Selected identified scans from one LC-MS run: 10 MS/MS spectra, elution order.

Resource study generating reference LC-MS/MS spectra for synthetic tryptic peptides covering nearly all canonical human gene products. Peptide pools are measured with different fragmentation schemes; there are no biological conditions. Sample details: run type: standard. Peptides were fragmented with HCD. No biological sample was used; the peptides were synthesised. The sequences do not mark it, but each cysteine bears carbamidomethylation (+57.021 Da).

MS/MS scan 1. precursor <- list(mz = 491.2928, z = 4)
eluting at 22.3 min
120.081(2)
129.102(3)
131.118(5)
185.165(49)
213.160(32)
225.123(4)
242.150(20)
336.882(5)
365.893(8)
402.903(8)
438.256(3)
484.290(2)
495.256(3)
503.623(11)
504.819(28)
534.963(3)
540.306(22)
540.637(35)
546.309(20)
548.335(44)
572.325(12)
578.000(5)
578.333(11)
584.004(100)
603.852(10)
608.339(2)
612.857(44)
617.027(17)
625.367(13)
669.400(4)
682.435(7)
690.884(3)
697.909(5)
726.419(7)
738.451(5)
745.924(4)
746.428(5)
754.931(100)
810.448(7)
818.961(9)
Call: IVLQGGGLESPTKPKGRPK (prob. 0.99)
Precursor neutral mass: 1961.142 Da
Order taken from the database: P11-K13, P14-K19
Labelled peaks:
120.081(2) = ?
129.102(3) = y1-H2O
131.118(5) = ?
185.165(49) = a2
213.160(32) = b2
225.123(4) = ?
242.150(20) = int LQ
336.882(5) = y9(3+)
365.893(8) = y10(3+)
402.903(8) = ?
438.256(3) = y17(4+)
484.290(2) = ?
495.256(3) = ?
503.623(11) = y15(3+)
504.819(28) = y9(2+)
534.963(3) = ?
540.306(22) = ?
540.637(35) = ?
546.309(20) = y16(3+)
548.335(44) = y10(2+)
572.325(12) = ?
578.000(5) = ?
578.333(11) = ?
584.004(100) = y17(3+)
603.852(10) = y11-H2O(2+)
608.339(2) = b7-NH3
612.857(44) = y11(2+)
617.027(17) = y18(3+)
625.367(13) = b7
669.400(4) = y12(2+)
682.435(7) = y6
690.884(3) = ?
697.909(5) = y13(2+)
726.419(7) = y14(2+)
738.451(5) = b8
745.924(4) = y15-H2O(2+)
746.428(5) = y15-H2O(2+) isotope
754.931(100) = y15(2+)
810.448(7) = y16-NH3(2+)
818.961(9) = y16(2+)

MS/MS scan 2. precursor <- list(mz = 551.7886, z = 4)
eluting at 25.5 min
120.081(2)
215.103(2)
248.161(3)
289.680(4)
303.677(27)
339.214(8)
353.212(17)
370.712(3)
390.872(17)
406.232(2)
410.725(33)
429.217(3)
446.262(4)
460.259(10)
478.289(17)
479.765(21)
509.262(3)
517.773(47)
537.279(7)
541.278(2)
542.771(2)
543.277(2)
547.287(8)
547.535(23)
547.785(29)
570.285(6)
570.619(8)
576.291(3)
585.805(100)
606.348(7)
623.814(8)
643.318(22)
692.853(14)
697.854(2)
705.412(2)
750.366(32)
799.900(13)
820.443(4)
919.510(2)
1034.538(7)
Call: LRAHQVDVDPDFAPQSRPR (prob. 0.99)
Precursor neutral mass: 2203.125 Da
Order taken from the database: L1-H4, P14-R19
Labelled peaks:
120.081(2) = Imm-F
215.103(2) = int VD
248.161(3) = ?
289.680(4) = ?
303.677(27) = b5(2+)
339.214(8) = ?
353.212(17) = b6(2+)
370.712(3) = y6(2+)
390.872(17) = y10(3+)
406.232(2) = y7(2+)
410.725(33) = b7(2+)
429.217(3) = y11(3+)
446.262(4) = ?
460.259(10) = b8(2+)
478.289(17) = b4
479.765(21) = y8(2+)
509.262(3) = b9-NH3(2+)
517.773(47) = b9(2+)
537.279(7) = y9(2+)
541.278(2) = ?
542.771(2) = ?
543.277(2) = ?
547.287(8) = precursor-H2O(4+)
547.535(23) = precursor-NH3(4+)
547.785(29) = precursor-NH3(4+) isotope
570.285(6) = ?
570.619(8) = ?
576.291(3) = y15(3+)
585.805(100) = y10(2+)
606.348(7) = b5
623.814(8) = b11(2+)
643.318(22) = y11(2+)
692.853(14) = y12(2+)
697.854(2) = ?
705.412(2) = b6
750.366(32) = y13(2+)
799.900(13) = y14(2+)
820.443(4) = b7
919.510(2) = b8
1034.538(7) = b9

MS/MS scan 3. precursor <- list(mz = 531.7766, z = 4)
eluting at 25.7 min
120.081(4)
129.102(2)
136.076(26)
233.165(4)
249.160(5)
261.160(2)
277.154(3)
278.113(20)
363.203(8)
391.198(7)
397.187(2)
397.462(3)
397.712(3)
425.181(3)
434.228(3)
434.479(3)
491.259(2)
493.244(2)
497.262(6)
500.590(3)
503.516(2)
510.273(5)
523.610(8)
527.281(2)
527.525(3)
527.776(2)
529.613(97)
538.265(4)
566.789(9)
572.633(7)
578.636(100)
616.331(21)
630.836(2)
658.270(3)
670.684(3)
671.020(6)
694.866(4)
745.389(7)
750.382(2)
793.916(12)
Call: GGYIFPTQKPNTTTEASRR (prob. 0.90)
Precursor neutral mass: 2123.077 Da
Order taken from the database: P10-R19
Labelled peaks:
120.081(4) = Imm-F
129.102(2) = ?
136.076(26) = Imm-Y
233.165(4) = int IF-CO
249.160(5) = int YI-CO
261.160(2) = int IF
277.154(3) = int YI
278.113(20) = b3
363.203(8) = a4
391.198(7) = b4
397.187(2) = ?
397.462(3) = ?
397.712(3) = ?
425.181(3) = ?
434.228(3) = ?
434.479(3) = ?
491.259(2) = ?
493.244(2) = ?
497.262(6) = y13(3+)
500.590(3) = ?
503.516(2) = ?
510.273(5) = a5
523.610(8) = ?
527.281(2) = ?
527.525(3) = precursor-NH3(4+)
527.776(2) = precursor-NH3(4+) isotope
529.613(97) = y14(3+)
538.265(4) = b5
566.789(9) = y10(2+)
572.633(7) = ?
578.636(100) = y15(3+)
616.331(21) = y16(3+)
630.836(2) = y11(2+)
658.270(3) = ?
670.684(3) = y17(3+)
671.020(6) = y17(3+) isotope
694.866(4) = y12(2+)
745.389(7) = y13(2+)
750.382(2) = ?
793.916(12) = y14(2+)

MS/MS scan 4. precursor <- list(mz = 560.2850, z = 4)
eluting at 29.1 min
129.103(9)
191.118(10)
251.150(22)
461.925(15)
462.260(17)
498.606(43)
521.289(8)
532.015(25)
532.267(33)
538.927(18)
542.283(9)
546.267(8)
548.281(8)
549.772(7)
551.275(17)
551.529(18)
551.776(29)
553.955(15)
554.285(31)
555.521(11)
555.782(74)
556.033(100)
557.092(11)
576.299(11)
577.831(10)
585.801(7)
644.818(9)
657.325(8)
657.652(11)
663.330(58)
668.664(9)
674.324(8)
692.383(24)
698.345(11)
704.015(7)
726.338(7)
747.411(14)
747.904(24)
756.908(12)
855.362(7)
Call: LHCDSLETQIKSLHSENVK (prob. 0.90)
Precursor neutral mass: 2237.111 Da
Order taken from the database: C3-L6, T8-Q9, S12-H14, S15-K19
Labelled peaks:
129.103(9) = y1-H2O
191.118(10) = ?
251.150(22) = b2
461.925(15) = y12(3+)
462.260(17) = y12(3+) isotope
498.606(43) = ?
521.289(8) = y9(2+)
532.015(25) = y18(4+)
532.267(33) = y18(4+) isotope
538.927(18) = ?
542.283(9) = ?
546.267(8) = ?
548.281(8) = ?
549.772(7) = ?
551.275(17) = ?
551.529(18) = ?
551.776(29) = ?
553.955(15) = ?
554.285(31) = ?
555.521(11) = ?
555.782(74) = precursor-H2O(4+)
556.033(100) = precursor-NH3(4+)
557.092(11) = ?
576.299(11) = y5
577.831(10) = y10(2+)
585.801(7) = ?
644.818(9) = ?
657.325(8) = ?
657.652(11) = ?
663.330(58) = b11(2+)
668.664(9) = ?
674.324(8) = ?
692.383(24) = y12(2+)
698.345(11) = ?
704.015(7) = ?
726.338(7) = ?
747.411(14) = ?
747.904(24) = y13-H2O(2+)
756.908(12) = y13(2+)
855.362(7) = b7

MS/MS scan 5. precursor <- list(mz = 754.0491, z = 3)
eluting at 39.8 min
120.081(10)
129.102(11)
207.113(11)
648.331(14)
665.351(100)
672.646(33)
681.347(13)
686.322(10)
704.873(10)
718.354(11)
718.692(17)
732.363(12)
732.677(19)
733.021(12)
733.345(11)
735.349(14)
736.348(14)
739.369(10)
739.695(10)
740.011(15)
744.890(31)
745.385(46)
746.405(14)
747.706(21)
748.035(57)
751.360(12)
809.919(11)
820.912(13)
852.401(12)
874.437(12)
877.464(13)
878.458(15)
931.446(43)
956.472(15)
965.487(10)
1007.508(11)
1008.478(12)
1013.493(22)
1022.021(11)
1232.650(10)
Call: FACKISSHPPAVITWEFNR (prob. 0.90)
Precursor neutral mass: 2259.125 Da
Order taken from the database: F1-A2, C3-K4, S6-H8, P10-V12, W15-R19
Labelled peaks:
120.081(10) = Imm-F
129.102(11) = ?
207.113(11) = ?
648.331(14) = b12(2+)
665.351(100) = y11(2+)
672.646(33) = ?
681.347(13) = y17(3+)
686.322(10) = ?
704.873(10) = b13(2+)
718.354(11) = ?
718.692(17) = ?
732.363(12) = ?
732.677(19) = ?
733.021(12) = ?
733.345(11) = y5-H2O
735.349(14) = ?
736.348(14) = ?
739.369(10) = ?
739.695(10) = ?
740.011(15) = ?
744.890(31) = ?
745.385(46) = ?
746.405(14) = b14-H2O(2+)
747.706(21) = ?
748.035(57) = precursor-H2O(3+)
751.360(12) = y5
809.919(11) = ?
820.912(13) = y14(2+)
852.401(12) = y6
874.437(12) = ?
877.464(13) = y15(2+)
878.458(15) = ?
931.446(43) = b8
956.472(15) = ?
965.487(10) = y7
1007.508(11) = ?
1008.478(12) = ?
1013.493(22) = ?
1022.021(11) = ?
1232.650(10) = y10

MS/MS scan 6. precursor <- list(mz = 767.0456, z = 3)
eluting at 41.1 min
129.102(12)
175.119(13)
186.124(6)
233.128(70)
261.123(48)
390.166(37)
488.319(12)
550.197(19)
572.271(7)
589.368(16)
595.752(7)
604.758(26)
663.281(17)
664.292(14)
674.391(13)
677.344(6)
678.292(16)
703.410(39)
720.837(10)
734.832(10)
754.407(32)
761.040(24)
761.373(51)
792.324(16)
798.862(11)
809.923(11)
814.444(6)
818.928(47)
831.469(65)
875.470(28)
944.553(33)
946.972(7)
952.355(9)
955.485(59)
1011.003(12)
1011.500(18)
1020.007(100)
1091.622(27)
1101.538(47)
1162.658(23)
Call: PYECIECGKAFIQNTSLIR (prob. 0.99)
Precursor neutral mass: 2298.115 Da
Order taken from the database: G8-K9, S16-I18
Labelled peaks:
129.102(12) = ?
175.119(13) = y1
186.124(6) = int GK
233.128(70) = a2
261.123(48) = b2
390.166(37) = b3
488.319(12) = y4
550.197(19) = b4
572.271(7) = ?
589.368(16) = y5
595.752(7) = b10-H2O(2+)
604.758(26) = b10(2+)
663.281(17) = b5
664.292(14) = ?
674.391(13) = y12(2+)
677.344(6) = ?
678.292(16) = b11(2+)
703.410(39) = y6
720.837(10) = ?
734.832(10) = b12(2+)
754.407(32) = y13(2+)
761.040(24) = precursor-H2O(3+)
761.373(51) = precursor-NH3(3+)
792.324(16) = b6
798.862(11) = b13(2+)
809.923(11) = y14-H2O(2+)
814.444(6) = y7-NH3
818.928(47) = y14(2+)
831.469(65) = y7
875.470(28) = y15(2+)
944.553(33) = y8
946.972(7) = y16-NH3(2+)
952.355(9) = b7
955.485(59) = y16(2+)
1011.003(12) = y17-H2O(2+)
1011.500(18) = y17-NH3(2+)
1020.007(100) = y17(2+)
1091.622(27) = y9
1101.538(47) = y18(2+)
1162.658(23) = y10

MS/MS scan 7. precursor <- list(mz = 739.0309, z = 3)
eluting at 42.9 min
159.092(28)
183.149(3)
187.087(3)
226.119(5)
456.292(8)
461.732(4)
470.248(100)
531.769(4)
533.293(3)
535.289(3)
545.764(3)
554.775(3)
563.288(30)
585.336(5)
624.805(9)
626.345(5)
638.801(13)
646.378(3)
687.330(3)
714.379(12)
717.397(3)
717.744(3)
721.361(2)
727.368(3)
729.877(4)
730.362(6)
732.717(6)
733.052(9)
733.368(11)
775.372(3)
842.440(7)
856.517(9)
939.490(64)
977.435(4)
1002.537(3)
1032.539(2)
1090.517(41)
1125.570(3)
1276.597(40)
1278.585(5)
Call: GDLAFRDDSIWPQEEPAIR (prob. 0.90)
Precursor neutral mass: 2214.071 Da
Order taken from the database: G1-D7, D8-S9, P16-R19
Labelled peaks:
159.092(28) = Imm-W
183.149(3) = ?
187.087(3) = ?
226.119(5) = int PQ
456.292(8) = y4
461.732(4) = y8-NH3(2+)
470.248(100) = y8(2+)
531.769(4) = ?
533.293(3) = ?
535.289(3) = ?
545.764(3) = b10(2+)
554.775(3) = y9-NH3(2+)
563.288(30) = y9(2+)
585.336(5) = y5
624.805(9) = ?
626.345(5) = ?
638.801(13) = b11(2+)
646.378(3) = ?
687.330(3) = b12(2+)
714.379(12) = y6
717.397(3) = ?
717.744(3) = ?
721.361(2) = ?
727.368(3) = ?
729.877(4) = ?
730.362(6) = ?
732.717(6) = ?
733.052(9) = ?
733.368(11) = ?
775.372(3) = b7
842.440(7) = y7
856.517(9) = ?
939.490(64) = y8
977.435(4) = b9
1002.537(3) = ?
1032.539(2) = ?
1090.517(41) = b10
1125.570(3) = y9
1276.597(40) = b11
1278.585(5) = ?

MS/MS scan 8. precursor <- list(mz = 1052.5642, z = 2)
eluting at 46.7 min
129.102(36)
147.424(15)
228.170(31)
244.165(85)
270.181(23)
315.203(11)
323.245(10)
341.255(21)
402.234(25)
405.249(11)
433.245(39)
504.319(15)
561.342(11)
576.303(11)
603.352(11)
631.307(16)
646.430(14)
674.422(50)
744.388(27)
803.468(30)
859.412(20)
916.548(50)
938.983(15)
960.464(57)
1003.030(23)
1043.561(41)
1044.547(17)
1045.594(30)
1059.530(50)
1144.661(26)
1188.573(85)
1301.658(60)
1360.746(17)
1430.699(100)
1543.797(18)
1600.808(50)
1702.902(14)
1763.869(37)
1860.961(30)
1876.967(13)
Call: VKLYGIEIEVTDINDSAPK (prob. 0.99)
Precursor neutral mass: 2103.114 Da
Order taken from the database: N14-D15, P18-K19
Labelled peaks:
129.102(36) = y1-H2O
147.424(15) = ?
228.170(31) = b2
244.165(85) = y2
270.181(23) = ?
315.203(11) = y3
323.245(10) = b3-H2O
341.255(21) = b3
402.234(25) = y4
405.249(11) = int KLY
433.245(39) = ?
504.319(15) = b4
561.342(11) = b5
576.303(11) = ?
603.352(11) = ?
631.307(16) = y6
646.430(14) = a6
674.422(50) = b6
744.388(27) = y7
803.468(30) = b7
859.412(20) = y8
916.548(50) = b8
938.983(15) = y17(2+)
960.464(57) = y9
1003.030(23) = y18(2+)
1043.561(41) = precursor-H2O(2+)
1044.547(17) = ?
1045.594(30) = b9
1059.530(50) = y10
1144.661(26) = b10
1188.573(85) = y11
1301.658(60) = y12
1360.746(17) = b12
1430.699(100) = y13
1543.797(18) = y14
1600.808(50) = y15
1702.902(14) = b15
1763.869(37) = y16
1860.961(30) = b17
1876.967(13) = y17

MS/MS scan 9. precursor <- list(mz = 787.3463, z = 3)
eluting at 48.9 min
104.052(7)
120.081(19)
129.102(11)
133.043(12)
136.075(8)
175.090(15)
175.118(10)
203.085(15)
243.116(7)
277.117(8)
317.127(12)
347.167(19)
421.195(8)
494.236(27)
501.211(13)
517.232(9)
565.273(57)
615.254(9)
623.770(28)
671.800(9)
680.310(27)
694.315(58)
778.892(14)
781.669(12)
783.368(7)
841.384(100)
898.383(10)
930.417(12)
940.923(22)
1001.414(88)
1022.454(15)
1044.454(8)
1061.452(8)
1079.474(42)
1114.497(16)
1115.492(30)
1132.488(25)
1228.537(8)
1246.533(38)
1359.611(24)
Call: MANYFRDYANLCFEAFGDR (prob. 0.99)
Precursor neutral mass: 2359.017 Da
Order taken from the database: M1-A2, F5-R6, G17-D18
Labelled peaks:
104.052(7) = Imm-M
120.081(19) = Imm-F
129.102(11) = ?
133.043(12) = Imm-C(cam)
136.075(8) = Imm-Y
175.090(15) = a2
175.118(10) = y1
203.085(15) = b2
243.116(7) = ?
277.117(8) = int FE
317.127(12) = b3
347.167(19) = y3
421.195(8) = y7(2+)
494.236(27) = y4
501.211(13) = y8(2+)
517.232(9) = ?
565.273(57) = y5
615.254(9) = b10-NH3(2+)
623.770(28) = b10(2+)
671.800(9) = b11-NH3(2+)
680.310(27) = b11(2+)
694.315(58) = y6
778.892(14) = ?
781.669(12) = precursor-NH3(3+)
783.368(7) = b6
841.384(100) = y7
898.383(10) = b7
930.417(12) = ?
940.923(22) = y15(2+)
1001.414(88) = y8
1022.454(15) = y16(2+)
1044.454(8) = ?
1061.452(8) = b8
1079.474(42) = y17(2+)
1114.497(16) = y9
1115.492(30) = ?
1132.488(25) = b9
1228.537(8) = y10
1246.533(38) = b10
1359.611(24) = b11

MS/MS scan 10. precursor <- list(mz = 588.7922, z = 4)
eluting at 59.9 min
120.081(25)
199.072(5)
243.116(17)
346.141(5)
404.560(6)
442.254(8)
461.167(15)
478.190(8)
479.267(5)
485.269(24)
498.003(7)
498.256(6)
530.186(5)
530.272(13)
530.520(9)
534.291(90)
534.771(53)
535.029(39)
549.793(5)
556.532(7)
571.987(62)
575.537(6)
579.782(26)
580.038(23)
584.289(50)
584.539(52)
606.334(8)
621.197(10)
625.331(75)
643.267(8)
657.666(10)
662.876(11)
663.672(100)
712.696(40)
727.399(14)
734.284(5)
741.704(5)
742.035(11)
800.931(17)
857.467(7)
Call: ESFDCLFELLEHYVAAPRR (prob. 0.99)
Precursor neutral mass: 2351.140 Da
Order taken from the database: H12-R19
Labelled peaks:
120.081(25) = Imm-F
199.072(5) = b2-H2O
243.116(17) = ?
346.141(5) = b3-H2O
404.560(6) = y10(3+)
442.254(8) = y11(3+)
461.167(15) = b4-H2O
478.190(8) = ?
479.267(5) = ?
485.269(24) = y8(2+)
498.003(7) = y16(4+)
498.256(6) = y16(4+) isotope
530.186(5) = ?
530.272(13) = ?
530.520(9) = ?
534.291(90) = y13(3+)
534.771(53) = y17(4+)
535.029(39) = ?
549.793(5) = y9(2+)
556.532(7) = y18(4+)
571.987(62) = y14(3+)
575.537(6) = ?
579.782(26) = ?
580.038(23) = ?
584.289(50) = precursor-H2O(4+)
584.539(52) = precursor-NH3(4+)
606.334(8) = y10(2+)
621.197(10) = b5-H2O
625.331(75) = y15(3+)
643.267(8) = ?
657.666(10) = ?
662.876(11) = y11(2+)
663.672(100) = y16(3+)
712.696(40) = y17(3+)
727.399(14) = y12(2+)
734.284(5) = b6-H2O
741.704(5) = y18(3+)
742.035(11) = y18(3+) isotope
800.931(17) = y13(2+)
857.467(7) = y14(2+)